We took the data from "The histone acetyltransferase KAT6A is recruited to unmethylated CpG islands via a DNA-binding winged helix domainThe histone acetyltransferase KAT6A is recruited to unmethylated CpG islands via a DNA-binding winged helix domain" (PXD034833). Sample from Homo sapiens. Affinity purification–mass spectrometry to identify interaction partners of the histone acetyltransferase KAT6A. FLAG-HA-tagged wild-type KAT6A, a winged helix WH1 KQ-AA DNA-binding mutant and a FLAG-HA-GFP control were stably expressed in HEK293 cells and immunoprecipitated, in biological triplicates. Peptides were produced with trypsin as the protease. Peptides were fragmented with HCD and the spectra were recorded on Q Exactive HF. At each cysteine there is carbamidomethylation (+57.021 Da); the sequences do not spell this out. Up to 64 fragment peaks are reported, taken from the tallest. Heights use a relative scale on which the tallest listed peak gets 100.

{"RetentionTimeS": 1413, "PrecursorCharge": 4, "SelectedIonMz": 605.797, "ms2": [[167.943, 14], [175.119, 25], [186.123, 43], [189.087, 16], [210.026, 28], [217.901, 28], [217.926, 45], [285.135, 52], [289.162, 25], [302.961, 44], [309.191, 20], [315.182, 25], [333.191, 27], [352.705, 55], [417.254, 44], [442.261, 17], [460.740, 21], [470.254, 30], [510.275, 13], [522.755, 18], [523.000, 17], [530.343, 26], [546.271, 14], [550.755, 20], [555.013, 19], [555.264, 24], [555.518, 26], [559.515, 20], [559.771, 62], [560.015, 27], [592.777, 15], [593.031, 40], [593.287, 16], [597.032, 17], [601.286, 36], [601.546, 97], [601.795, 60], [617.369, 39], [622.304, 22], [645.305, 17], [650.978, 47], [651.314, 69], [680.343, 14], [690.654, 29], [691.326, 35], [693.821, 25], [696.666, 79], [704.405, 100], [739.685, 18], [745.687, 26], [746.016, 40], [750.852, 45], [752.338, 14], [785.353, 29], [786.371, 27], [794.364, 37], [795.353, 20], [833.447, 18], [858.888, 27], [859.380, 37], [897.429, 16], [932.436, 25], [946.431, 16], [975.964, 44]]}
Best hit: GKFHSASASRNEGGNSESSLKNR [99%]
Modified residues: none
Chemical formula: C97H158N36O37
Share of listed intensity explained: 62%
Bond coverage: 14 of 22
Protein match: MAX gene-associated protein (MGA, Q8IWI9)
Position in protein: 797-819
Organism: Homo sapiens
Observed mass: 2419.159 Da
Residues whose order the peaks leave open: G1-K2, A6-G13
Matched peaks: y6 at 704.405; precursor-NH3(4+) at 601.546; y20(3+) at 696.666; y19(3+) M+1 at 651.314; precursor-NH3(4+) M+1 at 601.795; y6(2+) at 352.705; internal FH at 285.135; y19(3+) at 650.978; b15(2+) at 750.852; y19(2+) at 975.964; y3 at 417.254; b2 at 186.123; y21(3+) M+1 at 746.016; y5 at 617.369; b16(2+) at 794.364; precursor-H2O(4+) at 601.286; b4 at 470.254; b16-H2O(2+) at 785.353; b17(2+) at 858.888; b3 at 333.191; y21(3+) at 745.687; y4 at 530.343; y18(2+) at 932.436; y2 at 289.162; b3-H2O at 315.182; y1 at 175.119; b14(2+) at 693.821; y8(2+) at 460.740; y5(2+) at 309.191; y21(4+) at 559.515; y7 at 833.447; y10(2+) at 546.271